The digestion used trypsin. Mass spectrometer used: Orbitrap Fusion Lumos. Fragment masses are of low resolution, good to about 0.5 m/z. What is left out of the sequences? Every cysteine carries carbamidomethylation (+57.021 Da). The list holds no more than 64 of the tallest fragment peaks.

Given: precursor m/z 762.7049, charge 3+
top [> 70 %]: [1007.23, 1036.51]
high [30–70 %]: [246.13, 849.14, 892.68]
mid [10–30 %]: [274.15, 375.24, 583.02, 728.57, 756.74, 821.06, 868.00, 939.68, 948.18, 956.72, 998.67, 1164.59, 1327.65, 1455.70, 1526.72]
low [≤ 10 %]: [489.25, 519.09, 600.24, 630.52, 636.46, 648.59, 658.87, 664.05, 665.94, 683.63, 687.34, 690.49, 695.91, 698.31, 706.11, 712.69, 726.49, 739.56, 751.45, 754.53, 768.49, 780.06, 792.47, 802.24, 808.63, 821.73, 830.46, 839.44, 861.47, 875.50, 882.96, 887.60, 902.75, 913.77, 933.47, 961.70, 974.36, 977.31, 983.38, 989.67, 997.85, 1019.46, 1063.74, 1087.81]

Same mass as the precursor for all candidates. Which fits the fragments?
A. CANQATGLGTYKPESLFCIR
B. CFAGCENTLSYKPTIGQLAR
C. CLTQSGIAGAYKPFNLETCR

C
b and y ions that find a matching peak: 4 for A, 5 for B and 19 for C.

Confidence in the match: confident, 99%
Identified fragments:
1036.51 y8
1007.23 y18^2+
892.68 y16^2+
246.13 a2
849.14 y15^2+
956.72 y17^2+
728.57 y12^2+
1455.70 y12
1164.59 y9
1327.65 y10
756.74 parent-H2O^3+
274.15 b2
375.24 b3
1526.72 y13
583.02 y9^2+
792.47 y6
1063.74 y19^2+
1019.46 y8-NH3
861.47 b16^2+